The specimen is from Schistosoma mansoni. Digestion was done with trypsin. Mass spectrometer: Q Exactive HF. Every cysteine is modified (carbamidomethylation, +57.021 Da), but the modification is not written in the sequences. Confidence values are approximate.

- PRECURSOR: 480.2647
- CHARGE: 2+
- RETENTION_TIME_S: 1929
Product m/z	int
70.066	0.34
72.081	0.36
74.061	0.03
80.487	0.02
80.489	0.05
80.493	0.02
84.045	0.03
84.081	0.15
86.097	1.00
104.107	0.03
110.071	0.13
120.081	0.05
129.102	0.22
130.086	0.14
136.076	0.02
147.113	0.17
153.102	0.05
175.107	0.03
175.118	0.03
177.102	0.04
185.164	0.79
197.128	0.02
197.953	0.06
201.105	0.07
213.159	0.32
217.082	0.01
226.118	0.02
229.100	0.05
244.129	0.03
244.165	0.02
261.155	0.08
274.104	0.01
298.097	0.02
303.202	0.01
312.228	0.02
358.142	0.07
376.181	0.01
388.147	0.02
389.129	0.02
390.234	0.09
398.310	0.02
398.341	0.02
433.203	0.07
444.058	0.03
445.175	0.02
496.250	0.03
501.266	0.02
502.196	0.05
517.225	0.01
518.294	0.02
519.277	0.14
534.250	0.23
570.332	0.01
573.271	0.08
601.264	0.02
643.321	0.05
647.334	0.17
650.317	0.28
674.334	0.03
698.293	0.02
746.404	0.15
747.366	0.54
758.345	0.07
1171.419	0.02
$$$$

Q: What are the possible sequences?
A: IVPMESGVK
How sure: 99%

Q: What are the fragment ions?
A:
70.066 imm(P)
72.081 imm(V)
84.045 imm(E-H2O)
84.081 imm(K-NH3)
86.097 imm(L/I)
129.102 y1-H2O
130.086 y1-NH3
147.113 y1
185.164 a2
197.128 internal VP
201.105 internal PM-CO
213.159 b2
217.082 internal ES
226.118 internal SGV-H2O
229.100 internal PM
244.129 internal SGV
274.104 internal ESG
303.202 y3
358.142 internal PME
390.234 y4
445.175 internal PMES
501.266 y5-H2O
502.196 internal PMESG
519.277 y5
601.264 internal PMESGV
650.317 y6
747.366 y7
Apparently also in the isolation window: VIVITGDNK, 2+, precursor 479.78. Ions: y2 261.155, b3 312.228, y3 376.181, y4 433.203, y5 534.250, y6 647.334, y7 746.404